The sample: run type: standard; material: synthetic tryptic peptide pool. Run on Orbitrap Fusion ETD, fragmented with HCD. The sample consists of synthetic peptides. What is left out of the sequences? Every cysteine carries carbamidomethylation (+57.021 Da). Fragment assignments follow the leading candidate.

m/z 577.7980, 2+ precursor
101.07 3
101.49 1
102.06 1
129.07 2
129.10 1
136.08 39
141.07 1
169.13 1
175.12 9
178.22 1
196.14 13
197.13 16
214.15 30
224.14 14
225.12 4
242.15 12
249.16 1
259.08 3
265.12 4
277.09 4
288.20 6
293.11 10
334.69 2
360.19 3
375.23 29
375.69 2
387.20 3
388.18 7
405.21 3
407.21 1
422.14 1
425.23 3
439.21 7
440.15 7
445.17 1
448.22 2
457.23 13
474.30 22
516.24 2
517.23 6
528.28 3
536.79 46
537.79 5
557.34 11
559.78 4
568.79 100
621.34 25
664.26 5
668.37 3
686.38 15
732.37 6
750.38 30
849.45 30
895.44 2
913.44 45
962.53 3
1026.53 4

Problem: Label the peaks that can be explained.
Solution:
175.12 → y1 +R
288.20 → y2 +L
375.23 → y3 +S
474.30 → y4 +V
621.34 → y5 +M[+15.9949]
750.38 → y6 +E
375.69 → y6 2+
913.44 → y7 +Y
457.23 → y7 2+
1026.53 → y8 +L
242.15 → b2 +QL
405.21 → b3 +Y
557.34 → y5-CH4SO
686.38 → y6-CH4SO
732.37 → y6-H2O
849.45 → y7-CH4SO
895.44 → y7-H2O
425.23 → y7-CH4SO 2+
448.22 → y7-H2O 2+
962.53 → y8-CH4SO
224.14 → b2-H2O
225.12 → b2-NH3
387.20 → b3-H2O
388.18 → b3-NH3
516.24 → b4-H2O
517.23 → b4-NH3
664.26 → b5-NH3
101.07 → a1
214.15 → a2
568.79 → precursor-H2O 2+
259.08 → int(EM[+15.9949]-H2O)
265.12 → int(YE-CO)
277.09 → int(EM[+15.9949])
293.11 → int(YE)
422.14 → int(YEM[+15.9949]-H2O)
440.15 → int(YEM[+15.9949])
102.06 → immonium E
136.08 → immonium Y

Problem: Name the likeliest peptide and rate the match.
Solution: QLYEM[+15.9949]VSLR, 0.99

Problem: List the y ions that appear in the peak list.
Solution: y1, y2, y3, y4, y5, y6, y7 and y8.

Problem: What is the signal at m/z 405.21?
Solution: mz=405.21; ion=b3; description=the first 3 residues (QLY), charge 1+